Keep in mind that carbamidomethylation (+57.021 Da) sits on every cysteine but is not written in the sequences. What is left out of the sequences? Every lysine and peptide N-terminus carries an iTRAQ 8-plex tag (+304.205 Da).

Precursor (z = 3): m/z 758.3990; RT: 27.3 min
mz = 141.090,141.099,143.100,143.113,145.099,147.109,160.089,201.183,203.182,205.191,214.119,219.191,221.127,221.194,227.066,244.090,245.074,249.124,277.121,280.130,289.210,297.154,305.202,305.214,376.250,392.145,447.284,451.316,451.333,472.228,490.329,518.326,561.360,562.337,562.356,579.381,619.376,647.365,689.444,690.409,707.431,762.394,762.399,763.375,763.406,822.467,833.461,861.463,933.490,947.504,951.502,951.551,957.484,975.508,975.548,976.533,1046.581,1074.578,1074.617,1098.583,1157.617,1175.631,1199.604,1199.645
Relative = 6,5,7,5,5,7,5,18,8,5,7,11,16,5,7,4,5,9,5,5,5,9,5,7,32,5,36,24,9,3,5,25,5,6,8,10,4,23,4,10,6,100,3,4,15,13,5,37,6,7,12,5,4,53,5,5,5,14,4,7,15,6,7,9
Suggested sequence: AAAEDVNVTFEDQQK (confident, 99%)
Mods: only the fixed ones; Precursor mass error: -2.0 ppm; Matched intensity: 70%; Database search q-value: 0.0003; Source protein: Prefoldin subunit 4 (Pfdn4, Q3UWL8); Taxon: Mus musculus
Ion assignments: 214.119: internal VN | 221.127: internal TF-28 | 249.124: internal TF | 305.214: cleaved tag | 376.250: b1 | 392.145: internal FED | 447.284: b2 | 451.316: y1 | 490.329: a3 | 518.326: b3 | 562.356: y2-17 | 579.381: y2 | 619.376: a4 | 647.365: b4 | 690.409: y3-17 | 707.431: y3 | 762.394: b5 | 822.467: y4 | 861.463: b6 | 933.490: y5-18 | 951.502: y5 | 957.484: b7-18 | 975.508: b7 | 1046.581: a8 | 1074.578: b8 | 1098.583: y6 | 1157.617: b9-18 | 1175.631: b9 | 1199.604: y7

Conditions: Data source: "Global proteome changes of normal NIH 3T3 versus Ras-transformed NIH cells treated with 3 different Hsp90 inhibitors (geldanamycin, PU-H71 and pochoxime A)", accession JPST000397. The sample was sourced from Mus musculus. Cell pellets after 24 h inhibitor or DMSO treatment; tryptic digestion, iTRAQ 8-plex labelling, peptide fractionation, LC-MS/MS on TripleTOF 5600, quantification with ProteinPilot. Sample details: material: cultured fibroblast cells; time: 24 h treatment; medium: DMEM with 10% fetal bovine serum; mixed in run: normal NIH-3T3 and Ras-transformed NIH-3T3 cells treated with vehicle (DMSO), geldanamycin, PU-H71 or pochoxime A. Digestion protease: trypsin. Spectra from TripleTOF 5600.